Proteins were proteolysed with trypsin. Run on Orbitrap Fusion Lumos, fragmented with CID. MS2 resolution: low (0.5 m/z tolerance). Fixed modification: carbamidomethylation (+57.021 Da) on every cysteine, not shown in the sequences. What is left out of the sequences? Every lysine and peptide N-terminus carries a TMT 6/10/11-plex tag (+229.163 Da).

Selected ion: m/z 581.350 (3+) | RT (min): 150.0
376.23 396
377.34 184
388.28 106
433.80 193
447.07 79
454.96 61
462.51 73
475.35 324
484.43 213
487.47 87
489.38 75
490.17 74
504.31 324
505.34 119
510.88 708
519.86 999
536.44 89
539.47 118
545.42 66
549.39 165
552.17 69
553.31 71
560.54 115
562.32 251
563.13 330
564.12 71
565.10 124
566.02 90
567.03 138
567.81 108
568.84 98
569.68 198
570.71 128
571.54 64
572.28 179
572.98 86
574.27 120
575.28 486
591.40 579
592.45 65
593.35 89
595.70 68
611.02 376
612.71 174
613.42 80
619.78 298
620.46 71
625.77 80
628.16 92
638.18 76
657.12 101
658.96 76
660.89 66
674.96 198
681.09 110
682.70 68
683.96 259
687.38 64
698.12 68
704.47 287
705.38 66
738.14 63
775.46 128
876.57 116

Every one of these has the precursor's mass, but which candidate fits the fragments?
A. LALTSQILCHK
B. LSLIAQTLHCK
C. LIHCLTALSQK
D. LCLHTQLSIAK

Answer: C
Matching b and y ions: 3 for A, 4 for B, 15 for C and 8 for D.

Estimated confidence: secure, 99%
Assigned peaks: 376.23 -> y1; 388.28 -> y5^2; 433.80 -> b5^2; 475.35 -> b6-18^2; 484.43 -> b6^2; 504.31 -> y2; 505.34 -> y2 M+1; 510.88 -> b7-18^2; 519.86 -> b7^2; 575.28 -> y8^2; 591.40 -> y3; 592.45 -> y3 M+1; 593.35 -> b3; 611.02 -> b9-18^2; 619.78 -> b9^2; 683.96 -> b10^2; 687.38 -> y4-17; 704.47 -> y4; 705.38 -> y4 M+1; 775.46 -> y5; 876.57 -> y6